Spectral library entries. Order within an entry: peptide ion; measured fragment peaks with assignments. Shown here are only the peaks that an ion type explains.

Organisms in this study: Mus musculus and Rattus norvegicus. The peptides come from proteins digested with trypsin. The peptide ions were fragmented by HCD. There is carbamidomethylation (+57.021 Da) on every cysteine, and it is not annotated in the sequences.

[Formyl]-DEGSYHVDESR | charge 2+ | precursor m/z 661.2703
102.06 156 immonium E
110.07 584 immonium H
136.08 276 immonium Y
145.06 33 int GS
158.09 73 y(1)-17
175.12 220 y(1)
209.14 78 int HV-28
237.14 109 int HV
245.08 62 a(2)
245.12 53 y(2)-17
255.06 85 b(2)-18
262.15 775 y(2)
273.07 339 b(2)
273.14 61 int YH-28
301.13 119 int YH
312.08 66 b(3)-18
330.09 500 b(3)
352.16 64 int HVD
371.68 795 y(6)^2
388.16 38 int SYH
389.13 129 a(4)
391.20 467 y(3)
399.12 346 b(4)-18
417.13 266 b(4)
453.21 219 y(7)^2
481.21 54 int HVDE
487.72 34 y(8)-18^2
496.73 96 y(8)^2
506.22 691 y(4)
525.24 291 y(9)^2
562.18 86 b(5)-18
580.75 173 y(10)-18^2
589.76 148 y(10)^2
605.29 892 y(5)
652.26 176 p-18^2
689.25 103 a(6)
699.24 46 b(6)-18
717.25 290 b(6)
725.33 35 y(6)-17
742.35 999 y(6)
788.32 71 a(7)
816.32 93 b(7)
905.41 327 y(7)
931.34 129 b(8)
992.44 140 y(8)
1049.47 145 y(9)
1060.38 108 b(9)
P(correct): 0.90